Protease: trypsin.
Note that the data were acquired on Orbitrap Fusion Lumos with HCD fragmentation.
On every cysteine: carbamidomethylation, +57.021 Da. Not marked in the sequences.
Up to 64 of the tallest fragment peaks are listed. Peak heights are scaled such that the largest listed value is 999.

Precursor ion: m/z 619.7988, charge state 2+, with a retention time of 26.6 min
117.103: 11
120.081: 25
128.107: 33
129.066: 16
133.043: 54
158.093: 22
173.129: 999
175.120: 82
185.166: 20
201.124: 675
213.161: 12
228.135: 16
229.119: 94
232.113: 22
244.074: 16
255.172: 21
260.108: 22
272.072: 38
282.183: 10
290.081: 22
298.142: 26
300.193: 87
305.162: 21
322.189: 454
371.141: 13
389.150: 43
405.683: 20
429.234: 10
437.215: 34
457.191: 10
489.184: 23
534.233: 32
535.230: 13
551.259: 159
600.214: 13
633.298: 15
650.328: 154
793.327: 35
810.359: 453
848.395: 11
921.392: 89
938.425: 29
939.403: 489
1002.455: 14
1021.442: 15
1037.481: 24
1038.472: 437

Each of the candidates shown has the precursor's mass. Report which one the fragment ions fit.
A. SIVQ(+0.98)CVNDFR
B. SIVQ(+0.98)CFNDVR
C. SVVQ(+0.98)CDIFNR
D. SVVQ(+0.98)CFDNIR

SIVQ(+0.98)CVNDFR (A). Matched b and y ions stand at 12 for A, 9 for B, 1 for C and 1 for D.

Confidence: 99%
Explained peaks: 120.081: Imm-F; 133.043: Imm-C(cam); 158.093: y1-NH3; 173.129: a2; 175.120: y1; 185.166: int(IV-CO); 201.124: b2; 213.161: int(IV); 229.119: int(VQ(+0.98)); 232.113: int(CV-CO); 260.108: int(CV); 282.183: b3-H2O; 290.081: int(Q(+0.98)C); 300.193: b3; 305.162: y2-NH3; 322.189: y2; 389.150: int(VQ(+0.98)C); 405.683: y6(2+); 429.234: b4; 437.215: y3; 534.233: y4-NH3; 551.259: y4; 633.298: y5-NH3; 650.328: y5; 793.327: y6-NH3; 810.359: y6; 921.392: y7-H2O; 939.403: y7; 1021.442: y8-NH3; 1038.472: y8